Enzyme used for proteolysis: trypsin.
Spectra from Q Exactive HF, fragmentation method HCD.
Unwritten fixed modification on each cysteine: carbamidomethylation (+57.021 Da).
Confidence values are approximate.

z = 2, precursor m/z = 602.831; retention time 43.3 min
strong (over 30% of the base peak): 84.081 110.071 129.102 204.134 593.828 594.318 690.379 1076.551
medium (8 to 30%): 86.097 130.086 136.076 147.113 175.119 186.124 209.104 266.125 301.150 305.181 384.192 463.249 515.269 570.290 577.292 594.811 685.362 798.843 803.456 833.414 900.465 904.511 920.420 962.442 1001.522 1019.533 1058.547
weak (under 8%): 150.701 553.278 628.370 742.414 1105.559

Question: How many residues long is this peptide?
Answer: Number of residues: 12.

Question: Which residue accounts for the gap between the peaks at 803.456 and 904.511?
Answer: The observed gap, 101.055, agrees with the residue mass of threonine (T), 101.048.

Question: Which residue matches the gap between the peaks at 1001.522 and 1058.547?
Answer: Between the peaks lies a gap of 57.025, matching glycine (G), for which the residue mass is 57.021.

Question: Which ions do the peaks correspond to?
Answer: 84.081: immonium K-NH3 | 86.097: immonium L/I | 129.102: y1-H2O | 130.086: y1-NH3 | 147.113: y1 | 186.124: b2 | 204.134: y2 | 301.150: b3 | 305.181: y3 | 384.192: b4-H2O | 463.249: y5 | 577.292: y6 | 593.828: prec-H2O(2+) | 594.318: prec-NH3(2+) | 628.370: b6 | 690.379: y7 | 742.414: b7 | 803.456: y8 | 900.465: b9 | 904.511: y9 | 1001.522: b10 | 1019.533: y10 | 1058.547: b11 | 1076.551: y11

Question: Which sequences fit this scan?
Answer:
1) KGDTILNSATGK, 0.99